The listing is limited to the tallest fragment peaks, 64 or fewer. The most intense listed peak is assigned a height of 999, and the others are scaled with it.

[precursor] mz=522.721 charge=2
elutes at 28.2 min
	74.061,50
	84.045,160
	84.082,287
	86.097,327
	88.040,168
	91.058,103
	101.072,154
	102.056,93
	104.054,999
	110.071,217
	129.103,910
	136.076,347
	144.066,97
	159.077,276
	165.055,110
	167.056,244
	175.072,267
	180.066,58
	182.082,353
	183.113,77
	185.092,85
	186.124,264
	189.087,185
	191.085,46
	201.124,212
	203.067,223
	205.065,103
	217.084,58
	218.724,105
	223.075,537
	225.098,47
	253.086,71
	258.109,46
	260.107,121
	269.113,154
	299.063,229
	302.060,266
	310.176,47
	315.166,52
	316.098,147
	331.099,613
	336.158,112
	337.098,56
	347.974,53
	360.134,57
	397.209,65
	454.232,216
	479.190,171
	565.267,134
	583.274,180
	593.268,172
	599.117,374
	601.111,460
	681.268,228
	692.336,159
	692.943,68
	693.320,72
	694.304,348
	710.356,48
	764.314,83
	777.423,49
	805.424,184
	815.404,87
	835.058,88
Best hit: DSMQEGKSY (prob. 99%)
Intensity explained: 36% | Cleavages seen: 6 of 8 | Protein match: Selenoprotein S (SELENOS, Q9BQE4) | Location: 120-128 | Organism: Homo sapiens
Fragment matches: immonium E-H2O = 84.045, immonium K-NH3 = 84.082, a1 = 88.040, immonium Q = 101.072, immonium E = 102.056, immonium M = 104.054, immonium Y = 136.076, a2 = 175.072, y1 = 182.082, b2 = 203.067, y2 = 269.113, internal EGK = 315.166, b3-H2O = 316.098, y3 = 397.209, y4 = 454.232, y5-H2O = 565.267, y5 = 583.274, y6-H2O = 693.320, y6-NH3 = 694.304

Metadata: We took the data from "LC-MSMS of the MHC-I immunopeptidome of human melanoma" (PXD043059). Source species: Homo sapiens. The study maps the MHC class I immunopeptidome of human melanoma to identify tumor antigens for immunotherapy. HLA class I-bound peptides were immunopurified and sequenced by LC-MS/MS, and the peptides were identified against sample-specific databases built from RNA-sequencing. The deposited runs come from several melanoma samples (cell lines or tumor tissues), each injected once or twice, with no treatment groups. Digestion: none; peptides measured without protease treatment. Measurements were performed with orbitrap as the instrument.